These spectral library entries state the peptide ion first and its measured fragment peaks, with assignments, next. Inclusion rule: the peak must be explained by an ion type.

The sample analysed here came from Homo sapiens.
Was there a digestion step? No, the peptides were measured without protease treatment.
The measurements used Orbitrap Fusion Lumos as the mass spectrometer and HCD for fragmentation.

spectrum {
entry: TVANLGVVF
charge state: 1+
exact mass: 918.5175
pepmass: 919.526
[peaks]
120.081: 282 = immonium F / 173.128: 445 = a2 / 186.087: 606 = internal-AN / 200.139: 330 = internal-NL-CO
201.123: 623 = b2 / 228.134: 579 = internal-NL / 272.161: 361 = b3 / 285.156: 790 = internal-VAN
356.194: 382 = internal-ANLG / 369.177: 297 = b4-NH3 / 384.225: 389 = internal-NLGV / 386.204: 648 = b4
481.277: 344 = b5-H2O / 482.261: 383 = b5-NH3 / 499.287: 708 = b5 / 538.298: 546 = b6-H2O
539.282: 1000 = b6-NH3 / 556.310: 326 = b6 / 637.366: 547 = b7-H2O / 638.351: 718 = b7-NH3
655.378: 417 = b7
}
ID confidence: 0.99

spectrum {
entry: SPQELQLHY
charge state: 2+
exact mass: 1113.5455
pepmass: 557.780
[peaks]
110.071: 356 = immonium H / 136.076: 464 = immonium Y / 157.097: 494 = a2 / 182.081: 484 = y1
185.092: 316 = b2 / 226.119: 183 = internal-PQ / 319.140: 463 = y2 / 432.224: 181 = y3
442.193: 175 = b4 / 456.732: 247 = y7-H2O 2+ / 514.264: 1000 = y8 2+ / 673.367: 360 = y5
802.412: 426 = y6 / 913.442: 428 = y7-NH3 / 930.471: 359 = y7
}
ID confidence: 0.99